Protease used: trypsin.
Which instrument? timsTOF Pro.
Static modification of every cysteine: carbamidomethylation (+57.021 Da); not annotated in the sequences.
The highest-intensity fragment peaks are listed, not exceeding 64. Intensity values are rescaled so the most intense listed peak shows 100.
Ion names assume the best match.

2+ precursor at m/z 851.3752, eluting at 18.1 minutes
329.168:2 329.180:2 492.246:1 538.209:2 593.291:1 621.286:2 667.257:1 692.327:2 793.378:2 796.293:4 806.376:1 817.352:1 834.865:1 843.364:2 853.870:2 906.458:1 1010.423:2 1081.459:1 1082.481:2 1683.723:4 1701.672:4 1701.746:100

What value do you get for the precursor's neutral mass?
Evaluating 2 × (m/z − 1.00728) gives 1700.736 Da.

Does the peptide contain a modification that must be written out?
No, there is none to report.

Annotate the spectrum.
y4 = 538.209; y5 = 667.257; y6 = 796.293; y8 = 1010.423; y9 = 1081.459; b3 = 329.180; b4 = 492.246; b5 = 621.286; b6 = 692.327; b7 = 793.378; b8 = 906.458; a5 = 593.291; precursor = 1701.746

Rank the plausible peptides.
#1 AKEYEATLEECCAK (high)

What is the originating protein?
Albumin (ALB, P02769, Bos taurus), residues 373 to 386.